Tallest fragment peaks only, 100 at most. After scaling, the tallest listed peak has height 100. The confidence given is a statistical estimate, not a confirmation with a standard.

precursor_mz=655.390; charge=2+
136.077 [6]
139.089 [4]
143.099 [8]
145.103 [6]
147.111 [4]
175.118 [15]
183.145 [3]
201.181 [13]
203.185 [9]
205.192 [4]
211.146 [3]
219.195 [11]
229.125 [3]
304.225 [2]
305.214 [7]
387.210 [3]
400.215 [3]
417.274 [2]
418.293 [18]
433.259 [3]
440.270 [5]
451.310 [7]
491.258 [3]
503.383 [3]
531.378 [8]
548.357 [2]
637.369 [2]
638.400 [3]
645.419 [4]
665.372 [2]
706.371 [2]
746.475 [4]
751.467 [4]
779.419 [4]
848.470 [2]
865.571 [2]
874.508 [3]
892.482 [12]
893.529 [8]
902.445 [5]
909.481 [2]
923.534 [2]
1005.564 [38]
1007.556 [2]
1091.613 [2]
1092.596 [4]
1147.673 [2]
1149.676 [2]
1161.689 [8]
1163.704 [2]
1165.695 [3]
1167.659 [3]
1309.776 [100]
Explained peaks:
mz,ion
175.12,y1
892.48,y7
418.29,b1
531.38,b2
645.42,b3
746.48,b4
893.53,b5
400.22,y3-NH3
503.38,a2
1309.78,p
Putative IDs:
* (itraq8)-LLNTFLER [very high, 99%]
Elemental formula: C53[13C]7H100N15[15N]O16 | Bond coverage: 6 of 7 | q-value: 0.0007 | Protein match: Cytoplasmic dynein 1 heavy chain 1 (DYNC1H1, Q14204) | Protein positions: 4264-4271 | Organism: Homo sapiens | Order taken from the database: L6-E7

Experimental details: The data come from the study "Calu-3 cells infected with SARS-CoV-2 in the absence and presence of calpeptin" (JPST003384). Sample: Homo sapiens. Sample conditions: strain: Calu-3; material: cells. Protease for the digest: trypsin. Source instrument: TripleTOF 5600.